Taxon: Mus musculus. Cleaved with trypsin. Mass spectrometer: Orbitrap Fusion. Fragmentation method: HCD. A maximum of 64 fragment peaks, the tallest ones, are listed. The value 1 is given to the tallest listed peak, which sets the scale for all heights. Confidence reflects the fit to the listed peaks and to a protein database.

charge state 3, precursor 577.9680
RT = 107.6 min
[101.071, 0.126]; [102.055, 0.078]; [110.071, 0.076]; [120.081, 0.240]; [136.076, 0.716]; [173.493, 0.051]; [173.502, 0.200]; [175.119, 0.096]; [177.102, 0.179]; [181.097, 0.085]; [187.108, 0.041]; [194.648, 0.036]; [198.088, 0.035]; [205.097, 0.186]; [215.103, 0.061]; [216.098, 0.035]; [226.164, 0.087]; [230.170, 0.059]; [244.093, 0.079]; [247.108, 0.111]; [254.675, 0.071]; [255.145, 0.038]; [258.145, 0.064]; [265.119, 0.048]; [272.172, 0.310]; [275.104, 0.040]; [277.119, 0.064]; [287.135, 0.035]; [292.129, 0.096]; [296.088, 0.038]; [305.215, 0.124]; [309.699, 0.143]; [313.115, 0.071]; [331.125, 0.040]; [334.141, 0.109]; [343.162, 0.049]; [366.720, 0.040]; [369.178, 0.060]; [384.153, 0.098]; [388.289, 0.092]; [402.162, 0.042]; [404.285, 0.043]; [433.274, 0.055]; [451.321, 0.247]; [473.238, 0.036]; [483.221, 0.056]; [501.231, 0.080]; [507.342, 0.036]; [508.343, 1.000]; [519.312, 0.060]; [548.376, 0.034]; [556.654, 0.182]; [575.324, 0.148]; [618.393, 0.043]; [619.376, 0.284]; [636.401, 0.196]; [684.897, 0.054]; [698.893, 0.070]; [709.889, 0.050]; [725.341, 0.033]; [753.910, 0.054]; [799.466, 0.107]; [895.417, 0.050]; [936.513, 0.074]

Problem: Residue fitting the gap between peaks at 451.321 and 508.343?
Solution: Subtraction gives 57.022, which matches the residue mass of glycine (G) (57.021).

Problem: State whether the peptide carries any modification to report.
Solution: Yes: a TMTpro tag on K13.

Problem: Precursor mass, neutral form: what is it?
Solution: Evaluating 3 × (m/z − 1.00728) gives 1730.882 Da.

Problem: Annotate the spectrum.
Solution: 508.343 -> y2; 136.076 -> imm Y; 619.376 -> y3-NH3; 451.321 -> y1; 120.081 -> imm F; 636.401 -> y3; 205.097 -> GF internal; 177.102 -> GF-CO internal; 101.071 -> imm Q; 305.215 -> whole tag; 334.141 -> GFE internal; 799.466 -> y4; 292.129 -> YQ internal; 226.164 -> y1^2+; 501.231 -> b5; 244.093 -> DQ internal; 102.055 -> imm E; 254.675 -> y2^2+; 313.115 -> DQS-H2O internal; 277.119 -> FE internal; 258.145 -> SAV internal; 215.103 -> b2; 483.221 -> b5-H2O; 343.162 -> b3; 618.393 -> y3-H2O; 402.162 -> DQSA internal; 187.108 -> a2; 331.125 -> DQS internal; 473.238 -> a5; 287.135 -> QSA internal; 198.088 -> QS-H2O internal; 216.098 -> QS internal

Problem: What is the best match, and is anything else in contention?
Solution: VDQSAVGFEYQGK(+304.21), probability 0.99

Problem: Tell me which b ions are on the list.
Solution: b2, b3 and b5.

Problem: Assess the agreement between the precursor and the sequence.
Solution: The expected m/z is 577.9673, making the error +1.2 ppm.

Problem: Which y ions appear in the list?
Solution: y1, y2, y3 and y4.

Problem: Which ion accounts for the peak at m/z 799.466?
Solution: mz=799.466; ion=y4; description=the last 4 residues (YQGK), charge 1+